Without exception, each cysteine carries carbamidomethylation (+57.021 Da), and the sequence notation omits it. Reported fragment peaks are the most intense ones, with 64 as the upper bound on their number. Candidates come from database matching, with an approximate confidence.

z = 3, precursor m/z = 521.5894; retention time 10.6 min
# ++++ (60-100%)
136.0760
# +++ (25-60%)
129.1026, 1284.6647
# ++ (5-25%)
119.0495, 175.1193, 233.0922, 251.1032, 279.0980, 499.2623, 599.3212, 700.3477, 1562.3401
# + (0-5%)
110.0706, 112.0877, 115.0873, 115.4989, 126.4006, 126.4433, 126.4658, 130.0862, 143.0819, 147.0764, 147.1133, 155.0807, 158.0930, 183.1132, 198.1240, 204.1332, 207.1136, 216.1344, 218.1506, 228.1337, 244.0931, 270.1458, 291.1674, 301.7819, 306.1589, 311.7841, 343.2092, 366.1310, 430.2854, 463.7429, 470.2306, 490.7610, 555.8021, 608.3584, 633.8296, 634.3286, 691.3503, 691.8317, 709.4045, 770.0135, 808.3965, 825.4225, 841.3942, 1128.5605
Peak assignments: 175.1193 y1, 430.2854 y3, 825.4225 y6, 463.7429 y7²⁺, 499.2623 y8²⁺, 555.8021 y9²⁺, 599.3212 y10²⁺, 1284.6647 y11, 700.3477 y12²⁺, 279.0980 b2, 366.1310 b3, 158.0930 y1-NH3, 808.3965 y6-NH3, 633.8296 y11-H2O²⁺, 634.3286 y11-NH3²⁺, 691.3503 y12-H2O²⁺, 691.8317 y12-NH3²⁺, 251.1032 a2, 110.0706 imm(H), 112.0877 imm(R-NH3), 136.0760 imm(Y)
What it could be: {"YDSSIATHEEVRR": "almost certain"}
Formula: C65H103N21O24
Calculated monoisotopic mass: 1561.7485 Da
Source protein: Small ribosomal subunit protein bS6m (SMACR_02078, A0A8S8ZQB2)
Location: 67-79
Taxon: Sordaria macrospora
Measured neutral mass: 1561.746 Da

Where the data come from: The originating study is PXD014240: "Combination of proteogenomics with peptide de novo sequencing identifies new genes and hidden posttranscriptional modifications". The sample analysed here came from Sordaria macrospora. Recorded for this sample: strain: R19027 (wild type); genotype: wild type; genome: PRJNA391581; material: mycelium; time: 7 days; medium: BMM liquid medium; method: trypsin digestion, pH 8. The peptides result from digestion with trypsin.